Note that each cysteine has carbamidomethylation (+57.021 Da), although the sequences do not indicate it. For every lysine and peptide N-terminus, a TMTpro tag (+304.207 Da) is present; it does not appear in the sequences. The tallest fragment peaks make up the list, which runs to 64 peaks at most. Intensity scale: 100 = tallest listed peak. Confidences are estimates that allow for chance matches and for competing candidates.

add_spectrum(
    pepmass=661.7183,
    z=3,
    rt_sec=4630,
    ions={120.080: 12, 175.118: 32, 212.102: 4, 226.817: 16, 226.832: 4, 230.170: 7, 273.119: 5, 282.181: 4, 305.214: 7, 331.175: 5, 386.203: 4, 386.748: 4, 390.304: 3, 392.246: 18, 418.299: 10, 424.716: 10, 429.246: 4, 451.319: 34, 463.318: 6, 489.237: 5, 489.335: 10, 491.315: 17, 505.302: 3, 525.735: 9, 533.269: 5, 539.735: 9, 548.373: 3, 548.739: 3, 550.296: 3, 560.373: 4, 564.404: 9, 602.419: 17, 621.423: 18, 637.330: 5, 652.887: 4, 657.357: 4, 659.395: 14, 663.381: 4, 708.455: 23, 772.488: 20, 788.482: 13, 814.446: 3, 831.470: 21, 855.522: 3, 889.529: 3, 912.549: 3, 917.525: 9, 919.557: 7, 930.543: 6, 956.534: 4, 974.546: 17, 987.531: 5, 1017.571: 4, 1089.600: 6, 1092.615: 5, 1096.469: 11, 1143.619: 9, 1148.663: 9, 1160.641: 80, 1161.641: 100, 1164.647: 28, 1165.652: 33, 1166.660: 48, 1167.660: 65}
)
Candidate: IALGEEGPGFSGIK (90%); LAIGEEGPGFSGLK (10%)
Molecular formula: C78[13C]14H149N17[15N]4O26 | Share of listed intensity explained: 23% | Backbone bonds with an ion: 12 of 13 | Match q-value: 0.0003 | Taxon: Bdellovibrio bacteriovorus | Precursor neutral mass: 1982.133 Da
Identified fragments for the leading candidate:
120.080 F immonium
212.102 internal-GPG
305.214 intact tag
390.304 a1
418.299 b1
451.319 y1
489.335 b2
505.302 y7^2
564.404 y2
602.419 b3
621.423 y3
708.455 y4
788.482 b5
855.522 y5
889.529 a6
912.549 y6
917.525 b6
956.534 b7-H2O
974.546 b7
Likely co-fragmented peptide: SVPAIFLDR (2+), giving y1 175.118, b2 491.315, y4 550.296, y5 663.381, b5 772.488, y7 831.470, b6 919.557, y8 930.543

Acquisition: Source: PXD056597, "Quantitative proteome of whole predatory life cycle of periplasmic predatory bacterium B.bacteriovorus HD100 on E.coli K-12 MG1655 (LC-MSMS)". The biological source of the sample is Bdellovibrio bacteriovorus HD100. Peptides were generated by digestion with trypsin. Acquisition was done on Orbitrap Fusion Lumos.